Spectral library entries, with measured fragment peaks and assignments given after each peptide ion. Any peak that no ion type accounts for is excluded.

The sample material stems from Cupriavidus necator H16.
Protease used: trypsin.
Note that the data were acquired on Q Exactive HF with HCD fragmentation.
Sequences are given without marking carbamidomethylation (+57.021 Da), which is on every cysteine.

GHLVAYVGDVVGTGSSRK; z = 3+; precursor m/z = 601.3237
129.10, 3 y1-H2O
136.08, 13 imm. Y
143.12, 6 internal VA-CO
147.11, 3 y1
167.09, 9 a2
171.11, 5 internal VA
185.16, 4 internal LV-CO
195.09, 53 b2
213.16, 3 internal LV
235.11, 4 internal AY
272.12, 11 internal VGD
284.20, 4 internal LVA
308.17, 30 b3
318.18, 4 y6^2+
334.18, 5 internal VAY
337.68, 3 y7-H2O^2+
346.69, 11 y7^2+
370.71, 7 b7^2+
387.22, 4 y8-H2O^2+
396.22, 12 y8^2+
407.24, 10 b4
445.76, 3 y9^2+
456.73, 7 b9^2+
477.28, 4 y4
478.28, 15 b5
506.27, 3 b10^2+
531.78, 3 y11^2+
534.30, 20 y5
581.32, 4 y12^2+
635.35, 16 y6
641.34, 32 b6
662.85, 5 y13^2+
663.34, 8 b14^2+
674.36, 8 y7-H2O
675.35, 4 y7-NH3
692.37, 100 y7
698.36, 12 y14^2+
740.41, 16 b7
747.90, 11 y15^2+
773.43, 5 y8-H2O
791.44, 45 y8
797.43, 5 b8
804.44, 8 y16^2+
890.51, 8 y9
912.46, 49 b9
1005.54, 3 y10
1011.53, 23 b10
1062.55, 18 y11
1161.63, 6 y12
Probability correct: 0.99

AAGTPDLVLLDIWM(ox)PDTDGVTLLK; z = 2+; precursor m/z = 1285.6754
213.09, 9 internal PD
230.11, 5 internal AGT
260.20, 6 y2
301.15, 12 b4
326.17, 24 internal PDL
373.28, 5 y3
425.24, 23 internal PDLV
474.33, 16 y4
495.22, 5 b6-H2O
538.32, 14 internal PDLVL
608.30, 23 b7-H2O
626.31, 10 b7
630.42, 29 y6
651.41, 9 internal PDLVLL
697.39, 6 a8
707.37, 35 b8-H2O
725.38, 18 b8
745.45, 6 y7
820.46, 20 b9-H2O
838.47, 11 b9
846.49, 19 y8
933.54, 10 b10-H2O
951.55, 8 b10
1040.57, 5 y10-H2O
1048.57, 5 b11-H2O
1058.57, 100 y10
1066.58, 15 b11
1141.61, 13 y11-CH4SO
1161.65, 6 b12-H2O
1179.66, 6 b12
1205.61, 30 y11
1327.69, 23 y12-CH4SO
1391.69, 53 y12
1440.78, 11 y13-CH4SO
1504.77, 20 y13
1512.79, 8 b14
1619.80, 41 y14
1668.89, 14 y15-CH4SO
1732.88, 30 y15
1781.97, 17 y16-CH4SO
1845.97, 34 y16
1881.04, 5 y17-CH4SO
1945.04, 11 y17
2270.20, 5 y20
Probability correct: 0.99

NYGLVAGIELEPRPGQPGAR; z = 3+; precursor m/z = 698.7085
171.11, 3 internal GL
175.12, 6 y1
221.09, 2 internal YG
228.13, 1 internal VAG
250.12, 53 a2
261.09, 5 b2-NH3
270.18, 3 internal GLV
278.11, 43 b2
317.12, 1 b3-H2O
318.11, 5 b3-NH3
334.18, 4 internal YGL
335.13, 45 b3
341.22, 1 internal GLVA
383.20, 2 y4-NH3
400.23, 3 y4
420.22, 5 a4
431.19, 3 b4-NH3
448.22, 14 b4
459.75, 1 y9-NH3^2+
468.26, 28 y9^2+
519.29, 2 a5
530.26, 2 b5-NH3
532.79, 2 y10^2+
547.29, 2 b5
589.33, 8 y11^2+
601.30, 3 b6-NH3
618.32, 1 b6
653.85, 6 y12^2+
658.32, 1 b7-NH3
682.36, 4 y7
693.04, 1 prec-NH3^3+
710.39, 6 y13^2+
738.90, 61 y14^2+
765.91, 1 y15-NH3^2+
774.42, 100 y15^2+
815.44, 2 y16-NH3^2+
823.95, 81 y16^2+
880.49, 21 y17^2+
900.00, 1 y18-H2O^2+
909.01, 99 y18^2+
918.49, 7 y9-NH3
935.52, 4 y9
990.54, 1 y19^2+
1047.53, 2 y10-NH3
1160.61, 1 y11-NH3
1289.66, 1 y12-NH3
Probability correct: 0.99